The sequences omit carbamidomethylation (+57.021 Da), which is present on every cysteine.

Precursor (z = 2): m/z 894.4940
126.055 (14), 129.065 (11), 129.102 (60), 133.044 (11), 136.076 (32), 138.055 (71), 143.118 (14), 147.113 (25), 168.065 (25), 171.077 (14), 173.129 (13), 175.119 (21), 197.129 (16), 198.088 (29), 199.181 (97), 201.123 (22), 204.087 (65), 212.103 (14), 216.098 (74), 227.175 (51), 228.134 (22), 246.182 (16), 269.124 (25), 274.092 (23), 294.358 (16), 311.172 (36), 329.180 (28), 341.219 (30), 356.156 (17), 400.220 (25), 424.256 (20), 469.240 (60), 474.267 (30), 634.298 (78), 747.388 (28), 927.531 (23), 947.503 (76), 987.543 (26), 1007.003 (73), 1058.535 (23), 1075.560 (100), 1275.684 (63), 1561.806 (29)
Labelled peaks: 147.113: y1 +K; 246.182: y2 +V; 474.267: y4 +NN; 634.298: y5 +C; 747.388: y6 +I; 947.503: y8 +SL; 1075.560: y9 +Q; 1275.684: y11 +SI; 1561.806: y14 +NTA; 227.175: b2 +II; 341.219: b3 +N; 129.102: y1-H2O; 1058.535: y9-NH3; 424.256: b4-H2O; 199.181: a2; 173.129: int(SI-CO); 198.088: int(NT-H2O); 201.123: int(SI); 216.098: int(NT); 228.134: int(IN); 311.172: int(INT-H2O); 329.180: int(INT); 400.220: int(INTA); 133.044: immonium C(cam)
Match: IINTASIQSLICNNVK [0.99]
Elemental formula: C76H134N22O25S
Mass error: +6.9 ppm
Share of listed intensity explained: 64%
Cleavages seen: 10 of 15
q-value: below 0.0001

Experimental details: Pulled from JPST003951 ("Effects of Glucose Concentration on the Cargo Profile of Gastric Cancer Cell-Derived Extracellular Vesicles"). Organism of origin: Mus musculus. The sample: strain: GAN-KP gastric cancer cells; material: extracellular vesicles from conditioned medium. Peptides were generated by digestion with trypsin. What were the spectra measured on? Q Exactive.